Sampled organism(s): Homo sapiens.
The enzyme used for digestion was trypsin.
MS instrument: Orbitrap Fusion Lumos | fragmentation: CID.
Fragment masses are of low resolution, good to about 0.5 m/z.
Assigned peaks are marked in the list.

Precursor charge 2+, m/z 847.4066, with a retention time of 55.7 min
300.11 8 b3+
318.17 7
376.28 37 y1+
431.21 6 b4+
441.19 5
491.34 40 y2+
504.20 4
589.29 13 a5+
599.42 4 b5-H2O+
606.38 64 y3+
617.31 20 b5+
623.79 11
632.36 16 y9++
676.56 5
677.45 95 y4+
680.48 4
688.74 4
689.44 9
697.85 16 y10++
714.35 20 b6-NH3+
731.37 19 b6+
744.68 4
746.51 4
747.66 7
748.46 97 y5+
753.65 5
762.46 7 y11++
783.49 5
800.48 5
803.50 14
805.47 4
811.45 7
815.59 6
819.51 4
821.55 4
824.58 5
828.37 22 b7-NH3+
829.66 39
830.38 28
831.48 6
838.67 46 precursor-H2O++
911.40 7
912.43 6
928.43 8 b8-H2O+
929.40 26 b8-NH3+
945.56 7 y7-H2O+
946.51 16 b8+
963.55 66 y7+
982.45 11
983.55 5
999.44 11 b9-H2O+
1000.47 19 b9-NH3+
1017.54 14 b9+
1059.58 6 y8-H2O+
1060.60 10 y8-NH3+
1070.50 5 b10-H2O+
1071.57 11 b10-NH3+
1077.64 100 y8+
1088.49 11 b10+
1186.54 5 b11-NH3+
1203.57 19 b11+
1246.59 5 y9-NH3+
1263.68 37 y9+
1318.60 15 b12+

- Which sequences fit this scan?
  LGEMWNNTAADDK[TMT6plex]
Conf.: 99%

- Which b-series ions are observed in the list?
  b3, b4, b5, b6, b8, b9, b10, b11 and b12.

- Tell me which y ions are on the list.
  y1, y2, y3, y4, y5, y7, y8, y9, y10 and y11.

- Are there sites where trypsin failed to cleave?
  None were missed.